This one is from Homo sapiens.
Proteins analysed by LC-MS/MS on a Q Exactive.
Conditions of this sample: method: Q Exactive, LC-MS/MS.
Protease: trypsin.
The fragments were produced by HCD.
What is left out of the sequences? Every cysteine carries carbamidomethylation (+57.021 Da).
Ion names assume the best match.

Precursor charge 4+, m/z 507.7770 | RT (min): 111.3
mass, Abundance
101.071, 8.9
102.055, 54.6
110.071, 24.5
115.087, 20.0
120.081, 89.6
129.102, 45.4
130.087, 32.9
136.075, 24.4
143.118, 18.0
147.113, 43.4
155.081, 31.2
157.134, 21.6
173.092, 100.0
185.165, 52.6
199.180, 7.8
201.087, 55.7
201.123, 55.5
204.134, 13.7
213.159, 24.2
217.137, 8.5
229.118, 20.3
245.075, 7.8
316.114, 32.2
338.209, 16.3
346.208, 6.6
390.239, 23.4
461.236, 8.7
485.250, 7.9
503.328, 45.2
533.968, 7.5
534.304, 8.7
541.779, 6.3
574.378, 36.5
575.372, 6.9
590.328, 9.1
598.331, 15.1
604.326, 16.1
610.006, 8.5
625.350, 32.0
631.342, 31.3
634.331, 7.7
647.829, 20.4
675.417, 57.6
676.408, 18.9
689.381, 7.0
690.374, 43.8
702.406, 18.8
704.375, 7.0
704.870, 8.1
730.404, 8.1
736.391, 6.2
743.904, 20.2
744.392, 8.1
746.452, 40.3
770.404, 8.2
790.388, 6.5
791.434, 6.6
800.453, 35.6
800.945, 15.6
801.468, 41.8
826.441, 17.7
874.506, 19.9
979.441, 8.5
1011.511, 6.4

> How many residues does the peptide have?
Number of residues: 19.

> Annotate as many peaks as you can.
173.092 is a2, 675.417 is y6, 201.087 is b2, 102.055 is immonium E, 129.102 is y1-H2O, 503.328 is y4, 147.113 is y1, 746.452 is y7, 574.378 is y5, 800.453 is y15++, 130.087 is y1-NH3, 316.114 is b3, 390.239 is y3, 743.904 is y14++, 874.506 is y9, 338.209 is y6++, 101.071 is immonium Q, 534.304 is y15+++ isotope, 610.006 is y17+++, 485.250 is NRVD internal, 533.968 is y15+++, 791.434 is y15-H2O++

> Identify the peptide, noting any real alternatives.
* AEDLLNRVDQGAATALSRK, very high, 99%

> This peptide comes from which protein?
Golgin subfamily A member 5 (GOLGA5, Q8TBA6), residues 11 to 29.

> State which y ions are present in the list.
y1, y3, y4, y5, y6, y7, y9, y14, y15 and y17.

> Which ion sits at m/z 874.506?
At m/z 874.506: y9, corresponding to the last 9 residues (GAATALSRK), charge 1+.